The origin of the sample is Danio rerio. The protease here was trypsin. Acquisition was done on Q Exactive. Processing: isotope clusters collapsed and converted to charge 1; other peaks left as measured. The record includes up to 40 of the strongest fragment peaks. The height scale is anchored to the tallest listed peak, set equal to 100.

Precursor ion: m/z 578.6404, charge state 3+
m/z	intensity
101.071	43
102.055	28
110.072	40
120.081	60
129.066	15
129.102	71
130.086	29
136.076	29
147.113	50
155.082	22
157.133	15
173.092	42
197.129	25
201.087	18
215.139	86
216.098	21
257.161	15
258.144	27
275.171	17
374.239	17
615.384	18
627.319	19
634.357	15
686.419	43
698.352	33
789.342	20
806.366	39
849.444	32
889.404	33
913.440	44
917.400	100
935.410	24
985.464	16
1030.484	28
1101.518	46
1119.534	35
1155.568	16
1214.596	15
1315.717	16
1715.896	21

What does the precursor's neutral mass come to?
Computed: 1732.899 Da. Method: (m/z − 1.00728) × 3.

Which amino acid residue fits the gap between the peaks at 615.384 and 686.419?
It works out to 71.035, which fits alanine (A) (residue mass 71.037).

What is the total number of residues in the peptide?
Number of residues: 15.

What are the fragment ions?
917.400 b8-H2O+ | 129.102 y1-H2O+ | 120.081 F immonium | 147.113 y1+ | 1101.518 b10-H2O+ | 101.071 Q immonium | 686.419 y6+ | 173.092 a2+ | 110.072 H immonium | 1119.534 b10+ | 130.086 y1-NH3+ | 1030.484 b9-H2O+ | 102.055 a1+ | 258.144 y2-NH3+ | 935.410 b8+ | 789.342 b7-H2O+ | 615.384 y5+ | 201.087 b2+ | 275.171 y2+ | 374.239 y3+ | 1315.717 y11+ | 257.161 y2-H2O+ | 1214.596 b11-H2O+

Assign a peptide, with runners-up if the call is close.
EAFAHHNQLALQVQK
How sure: confident, 99%

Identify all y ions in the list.
y1, y2, y3, y5, y6 and y11.

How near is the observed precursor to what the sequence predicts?
Theory gives m/z 578.6409; the error is then -0.9 ppm.

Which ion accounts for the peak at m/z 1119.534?
m/z 1119.534, ion b10+, the first 10 residues (EAFAHHNQLA), charge 1+.

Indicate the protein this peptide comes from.
Nuclear migration protein nudC (nudc, Q7ZVD2), residues 55 to 69.